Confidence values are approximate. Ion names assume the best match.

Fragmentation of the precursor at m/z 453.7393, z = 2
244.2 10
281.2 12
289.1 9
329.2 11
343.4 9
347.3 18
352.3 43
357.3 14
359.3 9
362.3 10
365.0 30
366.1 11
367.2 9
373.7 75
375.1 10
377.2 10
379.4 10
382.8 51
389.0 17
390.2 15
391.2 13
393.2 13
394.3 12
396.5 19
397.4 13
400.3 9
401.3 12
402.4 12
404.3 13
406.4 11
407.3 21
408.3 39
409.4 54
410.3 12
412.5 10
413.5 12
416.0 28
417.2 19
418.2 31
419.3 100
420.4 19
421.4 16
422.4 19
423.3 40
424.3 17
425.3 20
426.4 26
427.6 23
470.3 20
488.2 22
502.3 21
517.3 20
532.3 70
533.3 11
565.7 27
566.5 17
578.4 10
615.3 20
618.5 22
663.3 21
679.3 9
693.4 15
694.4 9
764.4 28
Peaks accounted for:
362.3,y3 +QSK
419.3,y4 +G
532.3,y5 +L
663.3,y6 +M
764.4,y7 +T
382.8,y7++
418.2,y8++ +A
244.2,b3 +AAT
375.1,b4 +M
488.2,b5 +L
470.3,b5-H2O
420.4,y4 13C
533.3,y5 13C
Candidate sequences:
  AATMLGQSK (confidence 0.99)
Molecular formula: C37H67N11O13S
Monoisotopic mass: 905.4641 Da
Error: -0.0 ppm
Explained intensity: 30%
Bond coverage: 6 of 8
Protein: Multifunctional fusion protein (TCDM_09940, V5ANS4)
Residues: 131-139
Species: Trypanosoma cruzi
Neutral mass: 905.464 Da
Order not fixed by the main ion series: Q7-K9

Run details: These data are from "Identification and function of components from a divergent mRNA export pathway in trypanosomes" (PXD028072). The sample comes from Trypanosoma cruzi Dm28c. Sample conditions: strain: Dm28c; genotype: wild type. The protein sample was treated with trypsin for digestion. Data were collected on LTQ Orbitrap XL ETD. Fragment m/z values are accurate only to about 0.5.